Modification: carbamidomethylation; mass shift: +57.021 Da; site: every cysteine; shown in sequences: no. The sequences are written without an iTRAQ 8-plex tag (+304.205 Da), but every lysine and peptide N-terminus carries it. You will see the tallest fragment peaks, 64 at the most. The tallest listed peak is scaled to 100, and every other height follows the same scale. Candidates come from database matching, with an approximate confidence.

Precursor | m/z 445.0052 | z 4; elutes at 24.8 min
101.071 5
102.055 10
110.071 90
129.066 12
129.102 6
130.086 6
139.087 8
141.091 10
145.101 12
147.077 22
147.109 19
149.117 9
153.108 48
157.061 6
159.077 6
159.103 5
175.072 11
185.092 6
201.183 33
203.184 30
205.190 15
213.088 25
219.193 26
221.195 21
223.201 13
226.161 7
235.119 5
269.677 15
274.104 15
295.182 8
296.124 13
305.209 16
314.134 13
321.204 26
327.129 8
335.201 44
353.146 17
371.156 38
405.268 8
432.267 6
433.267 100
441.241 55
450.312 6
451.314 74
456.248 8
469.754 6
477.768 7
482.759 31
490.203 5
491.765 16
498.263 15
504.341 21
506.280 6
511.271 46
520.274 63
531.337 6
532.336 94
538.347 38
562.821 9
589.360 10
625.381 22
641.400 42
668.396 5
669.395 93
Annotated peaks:
y1: 451.314
y1²⁺: 226.161
y2: 538.347
y2²⁺: 269.677
y3: 625.381
y7²⁺: 506.280
b1: 433.267
b2: 532.336
b3: 669.395
b3²⁺: 335.201
b5²⁺: 441.241
b6²⁺: 491.765
b7²⁺: 520.274
b6-H2O²⁺: 482.759
b7-H2O²⁺: 511.271
a2: 504.341
a3: 641.400
int. SS-CO: 147.077
int. SS-H2O: 157.061
int. TG: 159.077
int. SS: 175.072
int. PD-CO: 185.092
int. PD: 213.088
int. HP: 235.119
int. DTG: 274.104
int. PDT-H2O: 296.124
int. PDT: 314.134
int. PDTG: 371.156
Imm-Q: 101.071
Imm-H: 110.071
whole tag: 305.209
ID: QVHPDTGISSK
Conf.: secure
Lower-ranked matches: -
Mods: only the fixed ones
Monoisotopic mass: 1775.9991 Da
Precursor mass error: -4.2 ppm
Intensity explained: 71%
Backbone bonds with an ion: 10 of 10
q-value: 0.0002
Measured neutral mass: 1775.992 Da
Residues whose order the peaks leave open: none

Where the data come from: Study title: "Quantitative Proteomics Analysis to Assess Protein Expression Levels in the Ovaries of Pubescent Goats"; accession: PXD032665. The sample was obtained from Capra hircus. Sample details: strain: Anhui white goat; material: ovary; itraq mix: prepubertal and pubertal ovaries. Enzymatic digestion was performed using trypsin. Data acquired on Q Exactive HF.